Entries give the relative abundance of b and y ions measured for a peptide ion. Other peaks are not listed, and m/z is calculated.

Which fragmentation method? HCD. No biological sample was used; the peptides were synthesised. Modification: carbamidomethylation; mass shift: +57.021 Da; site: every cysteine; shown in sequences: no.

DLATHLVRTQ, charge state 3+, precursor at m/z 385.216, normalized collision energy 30
147.076 70 y1
229.118 100 b2
377.222 1000 y6^2
404.225 130 y3
427.746 270 y7^2
463.264 420 y8^2
503.294 530 y4
519.806 20 y9^2
616.378 770 y5
753.437 180 y6
854.484 20 y7

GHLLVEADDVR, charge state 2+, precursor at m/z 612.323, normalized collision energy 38
175.119 150 y1
195.088 1000 b2
274.187 830 y2
308.172 520 b3
389.214 120 y3
421.256 80 b4
504.241 20 y4
520.324 20 b5
575.278 100 y5
649.367 10 b6
704.321 120 y6
803.389 210 y7
916.473 300 y8
1029.557 220 y9

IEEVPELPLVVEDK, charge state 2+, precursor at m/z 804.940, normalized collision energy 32
147.113 20 y1
243.134 790 b2
262.140 40 y2
372.177 900 b3
391.182 40 y3
471.245 80 b4
490.251 110 y4
568.298 20 b5
569.821 130 y10^2
589.319 80 y5
702.403 10 y6
799.456 430 y7
912.540 130 y8
1041.583 50 y9
1138.635 1000 y10
1237.704 50 y11
1366.746 40 y12

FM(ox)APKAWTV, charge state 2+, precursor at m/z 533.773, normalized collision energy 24
118.086 220 y1
219.134 390 y2
295.111 600 b2
366.148 340 b3
405.213 30 y3
424.710 80 b7^2
460.239 100 y8^2
475.234 430 b8^2
591.296 10 b5
604.345 40 y5
662.333 60 b6
701.398 510 y6
772.435 1000 y7
848.412 320 b7
919.471 90 y8
949.460 240 b8

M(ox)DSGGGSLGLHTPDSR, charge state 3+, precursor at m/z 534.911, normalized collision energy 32
175.119 50 y1
262.151 1000 y2
263.070 410 b2
350.102 80 b3
356.672 120 y6^2
377.178 20 y3
407.123 10 b4
413.214 30 y7^2
441.725 120 y8^2
474.231 330 y4
498.267 70 y9^2
541.783 70 y10^2
570.294 110 y11^2
575.278 290 y5
598.805 150 y12^2
627.315 320 y13^2
670.831 290 y14^2
712.337 260 y6
728.345 100 y15^2
825.421 40 y7
882.443 160 y8
995.527 30 y9

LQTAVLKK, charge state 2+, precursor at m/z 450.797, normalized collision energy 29
147.113 190 y1
242.150 410 b2
275.208 160 y2
343.198 50 b3
388.292 120 y3
394.255 60 y7^2
414.235 10 b4
487.360 80 y4
558.397 150 y5
659.445 1000 y6
787.504 140 y7